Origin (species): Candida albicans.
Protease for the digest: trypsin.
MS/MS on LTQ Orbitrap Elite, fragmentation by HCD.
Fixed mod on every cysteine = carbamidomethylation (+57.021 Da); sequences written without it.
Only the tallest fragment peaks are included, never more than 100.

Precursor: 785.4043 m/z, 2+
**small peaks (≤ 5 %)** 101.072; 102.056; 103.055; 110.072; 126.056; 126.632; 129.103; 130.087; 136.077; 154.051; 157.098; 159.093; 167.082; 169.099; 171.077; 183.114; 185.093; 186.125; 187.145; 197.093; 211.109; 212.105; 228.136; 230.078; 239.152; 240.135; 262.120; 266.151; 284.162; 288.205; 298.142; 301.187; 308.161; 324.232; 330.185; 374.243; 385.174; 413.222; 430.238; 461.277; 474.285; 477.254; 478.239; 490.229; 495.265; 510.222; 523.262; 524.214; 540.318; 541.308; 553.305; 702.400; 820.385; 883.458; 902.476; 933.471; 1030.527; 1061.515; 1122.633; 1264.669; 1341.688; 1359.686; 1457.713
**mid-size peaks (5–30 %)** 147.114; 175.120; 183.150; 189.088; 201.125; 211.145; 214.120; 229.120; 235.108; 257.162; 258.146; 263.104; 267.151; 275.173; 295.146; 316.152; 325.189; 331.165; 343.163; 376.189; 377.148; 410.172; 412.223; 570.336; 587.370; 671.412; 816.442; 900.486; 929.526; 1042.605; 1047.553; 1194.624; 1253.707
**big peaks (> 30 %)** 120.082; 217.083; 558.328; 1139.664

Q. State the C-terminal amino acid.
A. K, lysine.

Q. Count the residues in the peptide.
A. It contains 13 residues.

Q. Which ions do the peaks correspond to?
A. imm(Q) = 101.07, imm(F) = 120.08, y1-H2O+ = 129.10, y1-NH3+ = 130.09, y1+ = 147.11, PS-CO internal = 157.10, PS-H2O internal = 167.08, LP-CO internal = 183.15, PS internal = 185.09, a2+ = 201.13, b2-H2O+ = 211.11, LP internal = 211.15, VQ internal = 228.14, b2+ = 229.12, ND internal = 230.08, DF-CO internal = 235.11, y2-H2O+ = 257.16, y2-NH3+ = 258.15, FN internal = 262.12, DF internal = 263.10, PSV-H2O internal = 266.15, FF-CO internal = 267.15, y2+ = 275.17, PSV internal = 284.16, FF internal = 295.15, NDL internal = 343.16, y3+ = 374.24, b3+ = 376.19, FND internal = 377.15, DFF internal = 410.17, PSVQ internal = 412.22, y4+ = 461.28, FNDL internal = 490.23, a4+ = 495.27, b4+ = 523.26, FFND internal = 524.21, y5-H2O+ = 540.32, y5+ = 558.33, y6+ = 671.41, y8-NH3+ = 883.46, y8+ = 900.49, y9-NH3+ = 1030.53, y9+ = 1047.55, y10+ = 1194.62, y11+ = 1341.69

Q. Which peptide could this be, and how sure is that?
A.
1) IDFFFNDLPSVQK	very strong
Likely also present: SEVNPIINDLWLR, 2+, precursor 784.93. Ions: y1+ = 175.12, b2+ = 217.08, y2+ = 288.21, b3+ = 316.15, y3+ = 474.29, y4+ = 587.37, y5+ = 702.40, y6+ = 816.44, y7+ = 929.53, y8+ = 1042.61, y9+ = 1139.66, y10+ = 1253.71